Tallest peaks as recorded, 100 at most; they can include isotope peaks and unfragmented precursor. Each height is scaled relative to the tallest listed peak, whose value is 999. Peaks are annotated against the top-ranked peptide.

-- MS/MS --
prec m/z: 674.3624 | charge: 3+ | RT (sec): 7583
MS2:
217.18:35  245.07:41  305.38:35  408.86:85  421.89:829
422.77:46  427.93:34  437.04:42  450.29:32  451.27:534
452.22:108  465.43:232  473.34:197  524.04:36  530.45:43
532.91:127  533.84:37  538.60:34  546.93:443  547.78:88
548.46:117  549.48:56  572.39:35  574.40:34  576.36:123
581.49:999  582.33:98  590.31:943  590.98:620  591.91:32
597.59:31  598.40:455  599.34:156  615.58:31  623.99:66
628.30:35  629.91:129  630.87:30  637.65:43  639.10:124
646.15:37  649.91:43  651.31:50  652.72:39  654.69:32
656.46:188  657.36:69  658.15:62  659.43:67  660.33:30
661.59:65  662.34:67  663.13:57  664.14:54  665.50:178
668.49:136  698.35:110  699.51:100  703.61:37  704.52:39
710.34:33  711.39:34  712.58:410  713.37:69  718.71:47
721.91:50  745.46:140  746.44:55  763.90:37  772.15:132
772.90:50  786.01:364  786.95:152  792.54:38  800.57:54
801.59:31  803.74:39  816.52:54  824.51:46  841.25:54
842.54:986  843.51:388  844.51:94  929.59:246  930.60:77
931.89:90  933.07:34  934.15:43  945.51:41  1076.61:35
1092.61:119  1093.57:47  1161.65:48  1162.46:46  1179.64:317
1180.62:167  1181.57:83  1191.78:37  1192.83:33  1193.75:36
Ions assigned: y1 +K(tmtpro) (451.27), y2 +F (598.40), y3 +F (745.46), y4 +P (842.54), y4++ (421.89), y5 +S (929.59), y5++ (465.43), y6 +F (1076.61), b3 +(tmtpro)-HTI (656.46), b4 +C(cam) (816.52), b4++ (408.86), b5 +E (945.51), b5++ (473.34), b6 +F (1092.61), b6++ (546.93), b7 +S (1179.64), b7++ (590.31), b8++ +P (639.10), b9++ +F (712.58), b10++ +F (786.01), y4-H2O (824.51), b7-H2O++ (581.49), b8-H2O++ (629.91), parent-H2O+++ (668.49), y1 isotope (452.22), y2 isotope (599.34), b3 isotope (657.36), y3 isotope (746.44), y4 isotope (843.51), y5 isotope (930.60), b6 isotope (1093.57), b7 isotope (1180.62)
Candidate peptides:
  (tmtpro)-HTIC(cam)EFSPFFK(tmtpro) | firm
Mods: a TMTpro tag on the N-terminus, carbamidomethylation on C4 and a TMTpro tag on K11
Calculated monoisotopic mass: 2020.0737 Da
Precursor mass error: -4.1 ppm
Cleavages seen: 8 of 10
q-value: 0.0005
Source protein: Kinesin-like protein KIF16B (KIF16B, Q96L93)
Residues: 1295-1305
Order not fixed by the main ion series: H1-I3

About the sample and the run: The sample was taken from Homo sapiens. Recorded for this sample: strain: HEK293A; material: cells; extract: streptavidin pulldown of biotinylated proteins; multiplexed conditions: Galphaq(Q209L)-TurboID, Galphaq(wild type)-TurboID, TurboID-CaaX control. Enzyme: trypsin. The instrument was Orbitrap Fusion, and the fragmentation method was CID. Expect fragment mass errors of up to 0.5 m/z.